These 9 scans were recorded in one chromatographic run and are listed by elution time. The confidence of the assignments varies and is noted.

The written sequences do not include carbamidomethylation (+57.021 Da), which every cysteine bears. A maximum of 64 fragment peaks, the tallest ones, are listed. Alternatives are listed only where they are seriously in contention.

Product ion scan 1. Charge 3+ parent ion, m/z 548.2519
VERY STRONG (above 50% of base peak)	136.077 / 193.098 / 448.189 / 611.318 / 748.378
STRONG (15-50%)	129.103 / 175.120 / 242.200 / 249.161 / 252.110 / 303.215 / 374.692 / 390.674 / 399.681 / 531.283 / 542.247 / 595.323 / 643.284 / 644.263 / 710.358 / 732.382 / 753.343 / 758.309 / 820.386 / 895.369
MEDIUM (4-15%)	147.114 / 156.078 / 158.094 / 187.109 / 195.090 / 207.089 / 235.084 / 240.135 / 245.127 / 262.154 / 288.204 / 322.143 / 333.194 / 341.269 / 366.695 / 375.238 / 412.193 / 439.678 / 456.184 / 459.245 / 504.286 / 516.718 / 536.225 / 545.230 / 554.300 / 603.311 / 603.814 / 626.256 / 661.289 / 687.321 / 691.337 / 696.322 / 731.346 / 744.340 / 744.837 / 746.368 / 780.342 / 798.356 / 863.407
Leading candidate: unidentified

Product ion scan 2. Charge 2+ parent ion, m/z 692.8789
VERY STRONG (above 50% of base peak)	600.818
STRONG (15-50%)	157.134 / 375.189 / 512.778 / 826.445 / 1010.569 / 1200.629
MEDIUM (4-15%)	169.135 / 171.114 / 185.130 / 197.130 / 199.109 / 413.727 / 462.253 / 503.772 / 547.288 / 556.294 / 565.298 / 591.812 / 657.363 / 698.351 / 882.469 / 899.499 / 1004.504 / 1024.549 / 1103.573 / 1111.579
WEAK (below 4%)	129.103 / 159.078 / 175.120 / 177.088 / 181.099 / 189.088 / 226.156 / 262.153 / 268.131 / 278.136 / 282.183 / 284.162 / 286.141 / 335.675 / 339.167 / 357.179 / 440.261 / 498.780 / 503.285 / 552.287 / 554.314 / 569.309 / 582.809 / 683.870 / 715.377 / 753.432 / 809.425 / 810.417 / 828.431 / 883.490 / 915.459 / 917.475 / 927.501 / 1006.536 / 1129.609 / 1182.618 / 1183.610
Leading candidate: AIPVSREEKPTSA
Confidence: 99%
Assignments:
a2 157.134
y2-H2O 159.078
internal PV-CO 169.135
internal PT-CO 171.114
y2 177.088
internal PT-H2O 181.099
b2 185.130
internal TS 189.088
internal PV 197.130
internal PT 199.109
internal KP 226.156
internal PTS-H2O 268.131
y3 278.136
b3 282.183
internal PVS 284.162
internal PTS 286.141
y4-H2O 357.179
y4 375.189
internal PVSR 440.261
y5 503.285
y10 2+ 552.287
b10 2+ 554.314
internal PVSRE 569.309
y11-H2O 2+ 591.812
y11 2+ 600.818
y12 2+ 657.363
prec-H2O 2+ 683.870
internal PVSREE 698.351
b7 753.432
b8 882.469
y8 917.475
y9 1004.504
b9 1010.569
y10 1103.573
y11-H2O 1182.618
y11-NH3 1183.610
y11 1200.629

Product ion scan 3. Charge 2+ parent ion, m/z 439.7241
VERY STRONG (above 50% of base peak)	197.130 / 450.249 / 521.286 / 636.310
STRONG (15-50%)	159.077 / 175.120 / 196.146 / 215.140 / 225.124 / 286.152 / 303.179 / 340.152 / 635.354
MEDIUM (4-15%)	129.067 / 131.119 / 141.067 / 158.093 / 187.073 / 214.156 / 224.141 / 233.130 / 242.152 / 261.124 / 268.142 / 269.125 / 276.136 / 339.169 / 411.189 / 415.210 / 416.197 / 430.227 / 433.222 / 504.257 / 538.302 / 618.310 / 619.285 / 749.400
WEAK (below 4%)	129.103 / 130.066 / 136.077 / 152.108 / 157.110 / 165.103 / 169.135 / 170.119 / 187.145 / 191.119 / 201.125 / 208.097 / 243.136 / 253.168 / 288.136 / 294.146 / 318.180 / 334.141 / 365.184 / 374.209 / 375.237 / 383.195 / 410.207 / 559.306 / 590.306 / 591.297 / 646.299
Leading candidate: Q(deam)LDAFQR
Confidence: 90%
Also possible: QLDAFQR at M+1 5%
Assignments under the best match:
y1-H2O 157.110
y1-NH3 158.093
internal DA-CO 159.077
y1 175.120
internal DA 187.073
a2 215.140
b2-H2O 225.124
b2 243.136
internal FQ 276.136
y2-NH3 286.152
y2 303.179
internal DAF 334.141
b3-H2O 340.152
b4-H2O 411.189
y3-NH3 433.222
y3 450.249
y4-NH3 504.257
y4 521.286
y5-H2O 618.310
y5-NH3 619.285
y5 636.310
y6 749.400

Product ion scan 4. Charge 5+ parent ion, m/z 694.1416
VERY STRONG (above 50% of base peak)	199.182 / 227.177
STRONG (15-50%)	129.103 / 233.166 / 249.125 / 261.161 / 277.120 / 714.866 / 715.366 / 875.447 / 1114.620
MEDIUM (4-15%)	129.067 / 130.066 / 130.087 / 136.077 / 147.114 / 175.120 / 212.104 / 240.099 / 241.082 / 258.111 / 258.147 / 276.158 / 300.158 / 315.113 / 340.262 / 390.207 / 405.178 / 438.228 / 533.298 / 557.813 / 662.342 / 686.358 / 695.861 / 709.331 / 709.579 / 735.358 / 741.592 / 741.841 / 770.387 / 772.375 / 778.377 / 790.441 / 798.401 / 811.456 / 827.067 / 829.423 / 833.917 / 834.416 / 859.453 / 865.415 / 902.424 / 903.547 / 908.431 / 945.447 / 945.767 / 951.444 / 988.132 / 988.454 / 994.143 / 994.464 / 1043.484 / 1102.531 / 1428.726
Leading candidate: IIIFEQEN(deam)FQGHSHELN(deam)GPCPNLKETGVEK
Confidence: 45%
Also possible: IIIFEQ(deam)ENFQGHSHELN(deam)GPCPNLKETGVEK 25%; IIIFEQENFQ(deam)GHSHELN(deam)GPCPNLKETGVEK 20%; IIIFEQENFQGHSHELN(deam)GPCPNLKETGVEK at M+1 5%
Assignments under the best match:
y1-H2O 129.103
y1-NH3 130.087
y1 147.114
a2 199.182
internal PN 212.104
b2 227.177
internal IF-CO 233.166
internal EQ-H2O 240.099
internal FE-CO 249.125
internal EQ 258.111
y2-H2O 258.147
internal IF 261.161
y2 276.158
internal FE 277.120
internal GPC 315.113
b3 340.262
internal IFE 390.207
internal FEQ 405.178
y5 533.298
y10 2+ 557.813
y6 662.342
y12 2+ 686.358
y13 2+ 714.866
y13 2+ iso1 715.366
y20 3+ 735.358
y14 2+ 772.375
y7 790.441
y22 3+ 827.067
y23 3+ 865.415
y24 3+ 908.431
y20 2+ 1102.531
y10 1114.620
y13 1428.726

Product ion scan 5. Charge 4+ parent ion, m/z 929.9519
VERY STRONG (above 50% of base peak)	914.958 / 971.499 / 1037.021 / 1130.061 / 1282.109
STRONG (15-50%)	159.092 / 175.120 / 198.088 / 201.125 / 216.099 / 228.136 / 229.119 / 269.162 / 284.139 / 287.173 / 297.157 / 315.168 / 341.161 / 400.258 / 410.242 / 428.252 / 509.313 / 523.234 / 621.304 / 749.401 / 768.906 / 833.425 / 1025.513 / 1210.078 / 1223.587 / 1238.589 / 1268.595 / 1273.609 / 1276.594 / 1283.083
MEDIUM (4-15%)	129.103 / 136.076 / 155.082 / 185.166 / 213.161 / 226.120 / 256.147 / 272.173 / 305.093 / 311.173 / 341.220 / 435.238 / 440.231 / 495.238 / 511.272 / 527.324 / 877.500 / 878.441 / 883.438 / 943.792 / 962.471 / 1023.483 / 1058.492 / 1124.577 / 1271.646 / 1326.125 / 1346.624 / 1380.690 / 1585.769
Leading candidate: unassigned

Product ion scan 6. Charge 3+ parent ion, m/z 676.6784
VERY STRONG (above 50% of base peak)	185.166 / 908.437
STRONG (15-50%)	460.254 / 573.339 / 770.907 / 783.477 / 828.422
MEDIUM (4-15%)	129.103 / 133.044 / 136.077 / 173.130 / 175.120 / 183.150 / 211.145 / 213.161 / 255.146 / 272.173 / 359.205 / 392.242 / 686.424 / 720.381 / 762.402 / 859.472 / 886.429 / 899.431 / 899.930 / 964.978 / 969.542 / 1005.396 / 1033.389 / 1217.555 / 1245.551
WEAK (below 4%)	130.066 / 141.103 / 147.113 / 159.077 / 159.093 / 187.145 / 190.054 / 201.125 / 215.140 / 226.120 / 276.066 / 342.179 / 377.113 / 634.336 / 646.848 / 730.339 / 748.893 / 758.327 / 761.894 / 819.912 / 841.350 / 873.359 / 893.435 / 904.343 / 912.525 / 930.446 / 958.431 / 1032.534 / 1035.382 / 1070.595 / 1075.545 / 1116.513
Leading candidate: no reliable match

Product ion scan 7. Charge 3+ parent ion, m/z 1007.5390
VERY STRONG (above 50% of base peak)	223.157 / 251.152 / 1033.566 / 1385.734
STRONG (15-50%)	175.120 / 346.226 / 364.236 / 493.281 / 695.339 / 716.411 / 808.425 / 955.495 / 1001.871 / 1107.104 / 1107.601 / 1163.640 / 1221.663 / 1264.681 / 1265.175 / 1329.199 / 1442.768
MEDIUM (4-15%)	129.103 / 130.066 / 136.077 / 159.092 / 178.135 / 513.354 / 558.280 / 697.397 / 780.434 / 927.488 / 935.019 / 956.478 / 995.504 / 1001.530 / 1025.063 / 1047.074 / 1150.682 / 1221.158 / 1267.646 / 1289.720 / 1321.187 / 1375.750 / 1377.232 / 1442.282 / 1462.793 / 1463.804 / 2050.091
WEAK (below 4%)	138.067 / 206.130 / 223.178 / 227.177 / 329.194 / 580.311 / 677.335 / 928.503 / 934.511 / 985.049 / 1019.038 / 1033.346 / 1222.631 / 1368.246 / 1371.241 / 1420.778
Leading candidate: HLLESDLFPTSTSLSPFYLRPPSFLR
Confidence: 90%
Assignments:
immonium Y 136.077
y1 175.120
a2 223.157
internal LL 227.177
b2 251.152
b3-H2O 346.226
b3 364.236
b4 493.281
b5 580.311
b6-H2O 677.335
b6 695.339
y6 716.411
a7 780.434
b7 808.425
y16 2+ 934.511
y16 2+ iso1 935.019
b8 955.495
y17 2+ 985.049
prec-H2O 3+ 1001.530
prec-NH3 3+ 1001.871
y18-NH3 2+ 1025.063
y18 2+ 1033.566
y19 2+ 1107.104
y19 2+ iso1 1107.601
y20 2+ 1163.640
y21 2+ 1221.158
y21 2+ iso1 1221.663
b11-H2O 1222.631
y22 2+ 1264.681
y22 2+ iso1 1265.175
y23 2+ 1329.199
y11-NH3 1375.750
y24-NH3 2+ 1377.232
y24 2+ 1385.734
y25 2+ 1442.282
y12-NH3 1462.793
y12-NH3 iso1 1463.804

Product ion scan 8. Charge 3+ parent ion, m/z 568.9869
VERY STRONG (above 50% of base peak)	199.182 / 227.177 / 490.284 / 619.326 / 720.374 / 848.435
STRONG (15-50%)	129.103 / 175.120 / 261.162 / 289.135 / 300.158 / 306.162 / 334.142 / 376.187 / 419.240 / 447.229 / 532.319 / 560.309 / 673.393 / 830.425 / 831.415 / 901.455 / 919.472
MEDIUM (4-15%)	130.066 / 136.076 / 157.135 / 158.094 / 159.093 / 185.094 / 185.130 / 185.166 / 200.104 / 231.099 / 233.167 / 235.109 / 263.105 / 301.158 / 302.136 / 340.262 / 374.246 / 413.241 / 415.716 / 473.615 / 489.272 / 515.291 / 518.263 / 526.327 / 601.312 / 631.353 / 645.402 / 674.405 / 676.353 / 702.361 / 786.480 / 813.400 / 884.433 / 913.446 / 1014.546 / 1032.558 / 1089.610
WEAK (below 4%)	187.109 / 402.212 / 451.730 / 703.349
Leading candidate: ILLAN(deam)FLAQTEALMR
Confidence: 98%
Assignments:
internal LA-CO 157.135
y1-NH3 158.094
y1 175.120
internal LA 185.130
a2 199.182
internal AQ 200.104
b2 227.177
internal TE 231.099
internal FL-CO 233.167
internal N(deam)F-CO 235.109
internal FL 261.162
internal N(deam)F 263.105
y2-NH3 289.135
internal LAN(deam) 300.158
internal TEA 302.136
y2 306.162
internal AN(deam)F 334.142
b3 340.262
internal N(deam)FL 376.187
internal LLAN(deam) 413.241
y7-H2O 2+ 415.716
internal LAN(deam)F 447.229
y8-NH3 2+ 451.730
y4 490.284
b5 526.327
y5-H2O 601.312
y5 619.326
a6 645.402
b6 673.393
y6-H2O 702.361
y6-NH3 703.349
y6 720.374
b7 786.480
y7-H2O 830.425
y7-NH3 831.415
y7 848.435
y8-H2O 901.455
y8 919.472
y9-H2O 1014.546
y9 1032.558

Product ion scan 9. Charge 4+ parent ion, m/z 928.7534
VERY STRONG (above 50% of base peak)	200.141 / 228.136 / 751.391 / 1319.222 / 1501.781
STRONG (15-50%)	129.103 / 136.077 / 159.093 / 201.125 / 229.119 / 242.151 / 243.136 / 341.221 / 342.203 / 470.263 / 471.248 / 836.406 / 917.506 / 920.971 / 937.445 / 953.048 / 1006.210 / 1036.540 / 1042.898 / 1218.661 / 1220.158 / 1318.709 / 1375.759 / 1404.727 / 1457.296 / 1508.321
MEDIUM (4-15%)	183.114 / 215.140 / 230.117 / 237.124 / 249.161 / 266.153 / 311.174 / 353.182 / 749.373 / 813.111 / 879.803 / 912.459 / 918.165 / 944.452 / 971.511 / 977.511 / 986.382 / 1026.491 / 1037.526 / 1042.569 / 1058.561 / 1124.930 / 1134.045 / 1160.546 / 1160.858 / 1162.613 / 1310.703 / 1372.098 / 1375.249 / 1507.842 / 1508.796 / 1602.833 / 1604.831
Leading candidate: NLLEVQ(deam)TYISILQQIIHTTPPASIVTSGMREEK at M+1
Confidence: 45%
Also possible: NLLEVQTYISILQ(deam)QIIHTTPPASIVTSGMREEK at M+1 40%
Assignments under the best match:
y1-H2O 129.103
immonium Y 136.077
internal IS-H2O 183.114
a2 200.141
internal IS 201.125
internal LE-CO 215.140
b2 228.136
internal EV 229.119
internal LQ 242.151
internal LE 243.136
internal PPA 266.153
b3 341.221
internal LEV 342.203
internal PPAS 353.182
b4 470.263
internal LEVQ(deam) 471.248
y6 749.373
y14 2+ 751.391
y7 836.406
y17-NH3 2+ 912.459
y17 2+ 920.971
y8 937.445
y26 3+ 971.511
y18 2+ 977.511
b9-NH3 1058.561
b10 1162.613
y22 2+ 1218.661
y24 2+ 1318.709
y24 2+ iso1 1319.222
y25 2+ 1375.249
y25 2+ iso1 1375.759
y13 1404.727
y14 1501.781
y15 1602.833

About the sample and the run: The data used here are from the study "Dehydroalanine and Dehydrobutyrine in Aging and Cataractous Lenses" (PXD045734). The sample material stems from Homo sapiens. Sample details: material: lens fiber cells; extract: urea-insoluble fraction. The digestion used trypsin. Spectra from Q Exactive, fragmentation method HCD.